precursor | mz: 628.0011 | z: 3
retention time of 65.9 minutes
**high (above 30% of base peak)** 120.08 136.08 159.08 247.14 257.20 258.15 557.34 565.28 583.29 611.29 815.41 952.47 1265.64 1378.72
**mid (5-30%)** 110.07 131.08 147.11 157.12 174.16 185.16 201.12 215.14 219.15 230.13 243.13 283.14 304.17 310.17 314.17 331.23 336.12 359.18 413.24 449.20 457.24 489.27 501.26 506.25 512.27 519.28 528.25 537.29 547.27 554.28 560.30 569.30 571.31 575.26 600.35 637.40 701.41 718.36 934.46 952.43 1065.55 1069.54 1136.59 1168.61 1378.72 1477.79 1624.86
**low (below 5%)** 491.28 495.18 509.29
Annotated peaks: 147.11 [y1], 310.17 [y2], 457.24 [y3], 718.36 [y5], 815.41 [y6], 952.47 [y7], 1065.55 [y8], 1136.59 [y9], 1265.64 [y10], 1378.72 [y11], 1477.79 [y12], 1624.86 [y13], 159.08 [b2], 258.15 [b3], 131.08 [a2], 215.14 [int(IE-CO)], 219.15 [int(VF-CO)], 243.13 [int(IE)], 247.14 [int(VF)], 304.17 [int(GVF)], 314.17 [int(IEA)], 413.24 [int(VIEA)], 110.07 [imm(H)], 120.08 [imm(F)], 136.08 [imm(Y)]
Assignment: TGVFVIEALHPFNFYK, firm
Chemical formula: C93H132N20O22
Theoretical neutral mass: 1880.9825 Da
Precursor mass error: -0.5 ppm
Share of listed intensity explained: 55%
Backbone bonds with an ion: 13 of 15
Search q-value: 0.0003
Order not fixed by the main ion series: T1-G2, F12-N13

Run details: Protein digestion was performed with trypsin.